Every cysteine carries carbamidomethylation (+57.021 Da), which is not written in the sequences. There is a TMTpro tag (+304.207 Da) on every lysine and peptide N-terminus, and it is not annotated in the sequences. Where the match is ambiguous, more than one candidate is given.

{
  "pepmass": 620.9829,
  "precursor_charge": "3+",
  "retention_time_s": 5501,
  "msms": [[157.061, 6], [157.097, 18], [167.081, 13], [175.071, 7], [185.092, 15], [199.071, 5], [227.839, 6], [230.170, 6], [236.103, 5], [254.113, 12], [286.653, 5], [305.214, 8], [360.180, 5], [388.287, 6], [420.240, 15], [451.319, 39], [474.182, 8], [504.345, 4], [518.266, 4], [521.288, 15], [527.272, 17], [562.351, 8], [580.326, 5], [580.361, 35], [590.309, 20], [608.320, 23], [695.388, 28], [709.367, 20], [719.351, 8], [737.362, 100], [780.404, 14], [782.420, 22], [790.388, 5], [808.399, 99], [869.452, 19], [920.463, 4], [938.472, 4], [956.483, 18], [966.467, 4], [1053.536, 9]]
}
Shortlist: {"DTSEAPSSSDEK": "secure, 99%"}
Precursor mass error: +1.2 ppm
Bond coverage: 11 of 11
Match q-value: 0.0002
Source protein: E3 ubiquitin-protein ligase TRIM33 (TRIM33, Q9UPN9)
Precursor neutral mass: 1859.927 Da
Peaks accounted for:
157.061,int. SS-H2O
157.097,int. PS-CO
167.081,int. PS-H2O
175.071,int. SS
185.092,int. PS
305.214,whole tag
420.240,b1
451.319,y1
474.182,int. PSSSD
518.266,y7-H2O++
521.288,b2
527.272,y7++
562.351,y2-H2O
580.326,a3
580.361,y2
590.309,b3-H2O
608.320,b3
695.388,y3
709.367,a4
719.351,b4-H2O
737.362,b4
780.404,a5
782.420,y4
790.388,b5-H2O
808.399,b5
869.452,y5
938.472,y6-H2O
956.483,y6
1053.536,y7

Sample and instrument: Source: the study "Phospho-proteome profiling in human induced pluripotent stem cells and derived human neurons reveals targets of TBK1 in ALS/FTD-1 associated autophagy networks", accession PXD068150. Sample from Homo sapiens. Experimental condition: method: TMTpro 18-plex, Orbitrap HCD MS2. Protease: trypsin. Fragmentation was carried out by HCD.